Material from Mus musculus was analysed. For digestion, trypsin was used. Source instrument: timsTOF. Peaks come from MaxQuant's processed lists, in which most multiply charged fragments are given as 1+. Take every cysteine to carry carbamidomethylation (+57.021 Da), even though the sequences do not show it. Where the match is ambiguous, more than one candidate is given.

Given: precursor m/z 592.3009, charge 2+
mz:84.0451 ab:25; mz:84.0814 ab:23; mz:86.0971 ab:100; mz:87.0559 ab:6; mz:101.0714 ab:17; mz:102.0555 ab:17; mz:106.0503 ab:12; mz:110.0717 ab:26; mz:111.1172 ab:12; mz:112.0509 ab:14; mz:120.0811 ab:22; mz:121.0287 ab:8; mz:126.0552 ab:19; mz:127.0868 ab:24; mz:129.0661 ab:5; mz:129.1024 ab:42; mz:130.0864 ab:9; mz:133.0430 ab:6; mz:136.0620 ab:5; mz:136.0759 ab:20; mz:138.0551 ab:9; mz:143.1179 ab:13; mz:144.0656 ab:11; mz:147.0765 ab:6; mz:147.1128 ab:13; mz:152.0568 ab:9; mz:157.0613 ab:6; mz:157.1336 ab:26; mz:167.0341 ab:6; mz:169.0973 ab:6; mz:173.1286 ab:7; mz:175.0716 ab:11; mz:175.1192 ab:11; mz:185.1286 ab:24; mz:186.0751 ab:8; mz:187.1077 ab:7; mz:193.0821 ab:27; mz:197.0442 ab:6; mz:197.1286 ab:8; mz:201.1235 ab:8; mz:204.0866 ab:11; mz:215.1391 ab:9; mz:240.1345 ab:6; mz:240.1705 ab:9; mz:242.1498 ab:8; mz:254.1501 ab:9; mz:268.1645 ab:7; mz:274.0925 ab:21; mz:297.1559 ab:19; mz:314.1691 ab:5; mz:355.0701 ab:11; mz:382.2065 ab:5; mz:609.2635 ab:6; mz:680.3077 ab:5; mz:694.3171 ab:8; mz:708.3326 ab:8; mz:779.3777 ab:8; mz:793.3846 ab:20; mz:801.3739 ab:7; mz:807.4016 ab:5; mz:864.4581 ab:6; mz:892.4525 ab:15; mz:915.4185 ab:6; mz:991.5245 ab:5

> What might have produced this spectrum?
LAEDGAHVVVSS (confidence 0.99)

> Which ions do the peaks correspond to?
86.0971 is imm. L/I; 193.0821 is y2; 110.0717 is imm. H; 157.1336 is a2; 84.0451 is imm. E-H2O; 185.1286 is b2; 793.3846 is b8; 102.0555 is imm. E; 892.4525 is b9; 106.0503 is y1; 175.0716 is y2-H2O; 694.3171 is b7; 864.4581 is a9; 314.1691 is b3; 991.5245 is b10

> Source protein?
Dehydrogenase/reductase SDR family member 4 (Dhrs4, Q99LB2), residues 53 to 64.